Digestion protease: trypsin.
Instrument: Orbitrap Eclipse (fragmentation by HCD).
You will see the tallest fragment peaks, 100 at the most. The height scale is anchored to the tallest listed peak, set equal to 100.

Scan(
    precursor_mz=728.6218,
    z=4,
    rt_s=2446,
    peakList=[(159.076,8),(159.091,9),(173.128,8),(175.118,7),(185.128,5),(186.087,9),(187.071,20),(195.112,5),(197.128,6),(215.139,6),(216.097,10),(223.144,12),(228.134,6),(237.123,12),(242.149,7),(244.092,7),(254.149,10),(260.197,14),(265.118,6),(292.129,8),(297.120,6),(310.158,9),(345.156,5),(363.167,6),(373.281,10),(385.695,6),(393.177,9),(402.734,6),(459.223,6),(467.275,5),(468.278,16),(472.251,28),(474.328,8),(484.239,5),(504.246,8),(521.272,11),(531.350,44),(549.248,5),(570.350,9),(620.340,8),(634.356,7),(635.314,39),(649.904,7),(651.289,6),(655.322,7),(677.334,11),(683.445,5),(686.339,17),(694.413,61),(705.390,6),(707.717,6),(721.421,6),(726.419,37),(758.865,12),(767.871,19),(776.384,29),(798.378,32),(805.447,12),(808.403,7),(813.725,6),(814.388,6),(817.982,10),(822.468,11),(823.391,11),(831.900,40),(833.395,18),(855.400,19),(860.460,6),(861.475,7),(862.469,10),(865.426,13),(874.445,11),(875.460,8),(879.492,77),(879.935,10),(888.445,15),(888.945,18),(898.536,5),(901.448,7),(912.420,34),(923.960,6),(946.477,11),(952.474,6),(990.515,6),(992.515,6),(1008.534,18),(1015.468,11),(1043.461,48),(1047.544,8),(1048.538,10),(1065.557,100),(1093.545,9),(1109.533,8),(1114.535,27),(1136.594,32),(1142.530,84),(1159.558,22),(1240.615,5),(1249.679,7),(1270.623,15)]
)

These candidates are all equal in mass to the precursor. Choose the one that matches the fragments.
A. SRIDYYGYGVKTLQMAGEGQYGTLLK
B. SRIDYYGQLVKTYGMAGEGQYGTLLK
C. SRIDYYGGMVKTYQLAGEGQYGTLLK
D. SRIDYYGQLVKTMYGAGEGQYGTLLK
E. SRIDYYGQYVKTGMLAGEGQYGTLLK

Answer: C

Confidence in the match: 0.99
Peak labels:
- 159.076: int GT
- 185.128: int LA
- 186.087: int GQ
- 187.071: int GE
- 197.128: int TL-H2O
- 215.139: int TL
- 237.123: int TY-CO
- 242.149: int QL
- 244.092: int GEG
- 260.197: y2
- 265.118: int TY
- 292.129: int YQ
- 345.156: int GGMV
- 373.281: y3
- 393.177: int TYQ
- 402.734: y7-H2O^2
- 472.251: b4
- 474.328: y4
- 521.272: int KTYQ
- 531.350: y5
- 635.314: b5
- 677.334: b12-H2O^2
- 686.339: b12^2
- 694.413: y6
- 758.865: b13-H2O^2
- 767.871: b13^2
- 798.378: b6
- 805.447: y7-NH3
- 822.468: y7
- 823.391: b14-NH3^2
- 831.900: b14^2
- 855.400: b7
- 861.475: y8-H2O
- 862.469: y8-NH3
- 879.492: y8
- 879.935: b15-NH3^2
- 888.445: b15^2
- 888.945: b15^2 iso1
- 912.420: b8
- 923.960: b16^2
- 952.474: b17^2
- 1008.534: y9
- 1015.468: a9
- 1043.461: b9
- 1047.544: y10-H2O
- 1048.538: y10-NH3
- 1065.557: y10
- 1109.533: b20^2
- 1114.535: a10
- 1136.594: y11
- 1142.530: b10
- 1249.679: y12
- 1270.623: b11